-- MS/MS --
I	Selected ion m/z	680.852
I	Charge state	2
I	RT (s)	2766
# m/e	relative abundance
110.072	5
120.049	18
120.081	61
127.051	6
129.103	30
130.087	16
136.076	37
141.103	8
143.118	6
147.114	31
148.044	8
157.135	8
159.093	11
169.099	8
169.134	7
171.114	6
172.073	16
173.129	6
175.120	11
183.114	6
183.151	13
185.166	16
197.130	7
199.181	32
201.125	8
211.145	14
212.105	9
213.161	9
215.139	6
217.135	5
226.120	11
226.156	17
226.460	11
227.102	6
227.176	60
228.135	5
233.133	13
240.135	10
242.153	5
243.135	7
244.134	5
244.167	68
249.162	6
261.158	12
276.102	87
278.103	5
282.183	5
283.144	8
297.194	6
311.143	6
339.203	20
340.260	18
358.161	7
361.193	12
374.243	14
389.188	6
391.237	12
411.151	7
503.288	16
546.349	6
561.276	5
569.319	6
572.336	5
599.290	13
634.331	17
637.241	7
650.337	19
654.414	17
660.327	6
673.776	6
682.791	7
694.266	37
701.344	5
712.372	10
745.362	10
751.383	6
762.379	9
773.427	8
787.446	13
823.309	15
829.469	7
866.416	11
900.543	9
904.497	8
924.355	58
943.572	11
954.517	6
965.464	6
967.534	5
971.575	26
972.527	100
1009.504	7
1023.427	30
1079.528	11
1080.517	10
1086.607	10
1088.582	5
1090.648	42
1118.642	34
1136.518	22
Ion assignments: y1-H2O at 129.10, y1-NH3 at 130.09, y1 at 147.11, b3-CH4SO at 212.11, int. LGG at 228.14, y3-NH3 at 244.13, y3 at 261.16, b3 at 276.10, int. PLQ at 339.20, a4 at 361.19, y4 at 374.24, b4 at 389.19, y5 at 503.29, int. PLQME at 599.29, y6 at 634.33, int. PLQMEL at 712.37, y7-NH3 at 745.36, y7 at 762.38, y9-H2O at 954.52, y9 at 972.53
Candidates:
#1 AGM(+15.99)IPLQMELGGK (99%)
Modifications: oxidation on M3
Elemental formula: C58H101N15O18S2
Precursor neutral mass: 1359.689 Da
Stretches of unproven order: A1-M3, P5-L6

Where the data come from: The peptides result from digestion with trypsin. Precursors were fragmented using HCD.